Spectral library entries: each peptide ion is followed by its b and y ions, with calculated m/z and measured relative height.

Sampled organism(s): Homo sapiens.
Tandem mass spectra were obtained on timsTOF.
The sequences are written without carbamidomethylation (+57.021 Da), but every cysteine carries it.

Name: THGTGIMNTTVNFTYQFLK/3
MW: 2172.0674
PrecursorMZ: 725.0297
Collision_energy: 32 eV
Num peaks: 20
296.135 507 b3
454.204 539 b5
457.213 648 b9 2+
535.324 546 y4
567.289 734 b6
580.311 874 y9 2+
614.293 640 b12 2+
698.329 258 b7
698.387 382 y5
738.351 289 b14 2+
799.435 289 y6
812.372 484 b8
913.420 804 b9
946.503 328 y7
957.446 999 b17 2+
967.988 523 y17 2+
1036.517 406 y18 2+
1060.546 741 y8
1113.536 710 b11
1159.615 492 y9

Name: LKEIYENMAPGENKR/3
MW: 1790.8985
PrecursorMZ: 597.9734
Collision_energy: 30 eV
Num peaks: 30
242.186 92 b2
350.690 183 y6 2+
371.229 139 b3
386.209 173 y7 2+
417.257 44 y3
445.735 96 b7 2+
484.313 43 b4
508.751 118 y9 2+
511.255 135 b8 2+
546.299 47 y4
546.773 112 b9 2+
573.272 70 y10 2+
603.321 217 y5
647.376 44 b5
654.804 181 y11 2+
700.374 999 y6
711.346 121 y12 2+
745.353 96 b13 2+
771.411 162 y7
775.867 348 y13 2+
776.419 22 b6
839.914 90 y14 2+
890.462 175 b7
902.451 95 y8
1016.494 48 y9
1021.502 124 b8
1092.539 51 b9
1145.537 151 y10
1189.592 53 b10
1308.600 58 y11

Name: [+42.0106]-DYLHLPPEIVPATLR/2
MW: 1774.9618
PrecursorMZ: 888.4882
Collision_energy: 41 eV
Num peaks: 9
434.192 362 b3
571.251 999 b4
656.409 396 y6
684.335 472 b5
878.441 510 b7
1092.641 679 y10
1205.725 333 y11
1316.688 211 b11
1342.784 156 y12

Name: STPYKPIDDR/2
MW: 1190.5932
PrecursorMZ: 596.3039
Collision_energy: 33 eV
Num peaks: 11
286.140 549 b3
290.146 460 y2
405.173 335 y3
518.257 255 y4
615.310 999 y5
674.351 504 b6
743.405 320 y6
787.435 165 b7
902.462 165 b8
906.468 440 y7
1003.521 744 y8

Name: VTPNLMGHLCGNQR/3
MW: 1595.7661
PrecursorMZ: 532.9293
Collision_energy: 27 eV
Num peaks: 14
374.182 346 y6 2+
471.222 273 y8 2+
474.242 68 y4
536.742 295 y9 2+
593.284 305 y10 2+
634.273 247 y5
650.306 167 y11 2+
656.344 247 b6
698.832 999 y12 2+
747.357 203 y6
749.356 256 y13 2+
884.416 140 y7
941.437 155 y8
1072.478 116 y9

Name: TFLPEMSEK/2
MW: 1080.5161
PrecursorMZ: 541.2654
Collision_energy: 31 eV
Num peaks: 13
249.123 81 b2
362.207 53 b3
363.187 166 y3
459.260 24 b4
494.228 87 y4
588.303 79 b5
623.271 56 y5
719.343 58 b6
720.323 999 y6
806.375 45 b7
833.407 254 y7
935.418 37 b8
980.476 35 y8

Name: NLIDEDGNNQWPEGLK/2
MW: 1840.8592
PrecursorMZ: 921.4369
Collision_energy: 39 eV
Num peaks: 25
228.134 285 b2
317.218 241 y3
341.218 475 b3
446.261 255 y4
456.245 283 b4
543.314 999 y5
585.288 79 b5
700.315 336 b6
729.393 218 y6
757.336 86 b7
857.452 72 y7
871.379 86 b8
971.495 139 y8
985.422 199 b9
1085.537 213 y9
1113.481 134 b10
1142.559 188 y10
1257.586 176 y11
1299.560 264 b11
1386.628 90 y12
1396.613 155 b12
1501.655 104 y13
1525.655 97 b13
1614.740 102 y14
1695.761 139 b15

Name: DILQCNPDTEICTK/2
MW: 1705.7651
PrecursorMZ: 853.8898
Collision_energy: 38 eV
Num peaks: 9
229.118 726 b2
408.191 999 y3
630.292 818 b5
744.334 545 b6
751.365 427 y6
963.445 863 y8
1057.462 736 b9
1237.519 481 y10
1365.577 363 y11

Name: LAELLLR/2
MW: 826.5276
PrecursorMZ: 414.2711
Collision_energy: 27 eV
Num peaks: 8
288.203 336 y2
314.171 446 b3
401.287 317 y3
427.255 89 b4
514.371 220 y4
540.339 273 b5
643.414 501 y5
714.451 999 y6

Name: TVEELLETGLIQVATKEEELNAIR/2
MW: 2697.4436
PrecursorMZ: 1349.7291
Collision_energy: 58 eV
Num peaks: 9
459.209 492 b4
572.293 999 b5
685.377 561 b6
814.419 261 b7
844.452 315 y7
915.467 423 b8
1085.573 976 b10
1198.656 776 b11
1202.638 292 y10

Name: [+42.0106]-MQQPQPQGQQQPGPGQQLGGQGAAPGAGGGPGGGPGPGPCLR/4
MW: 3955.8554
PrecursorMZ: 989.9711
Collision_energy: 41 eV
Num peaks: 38
302.117 251 b2
350.184 177 y6 2+
427.221 637 y8 2+
430.175 640 b3
455.732 212 y9 2+
484.243 235 y10 2+
545.286 281 y4
561.280 498 y12 2+
589.790 679 y13 2+
602.308 224 y5
618.301 143 y14 2+
646.812 463 y15 2+
655.287 174 b5
682.330 432 y16 2+
699.361 467 y6
752.340 162 b6
756.382 266 y7
759.368 999 y18 2+
794.886 235 y19 2+
830.405 482 y20 2+
853.435 436 y8
858.915 355 y21 2+
880.398 220 b7
910.456 420 y9
937.420 289 b8
967.478 293 y10
979.966 413 y24 2+
1036.508 297 y25 2+
1100.537 413 y26 2+
1121.552 274 y12
1193.537 154 b10
1270.115 347 y30 2+
1292.616 509 y15
1318.641 216 y31 2+
1321.595 208 b11
1420.675 112 y17
1517.728 305 y18
1588.765 231 y19

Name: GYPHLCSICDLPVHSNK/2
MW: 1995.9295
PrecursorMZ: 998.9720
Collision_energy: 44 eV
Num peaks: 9
348.188 999 y3
485.247 693 y4
568.288 550 b5
681.368 951 y6
728.318 734 b6
794.452 238 y7
815.350 503 b7
1269.626 299 y11
1429.656 326 y12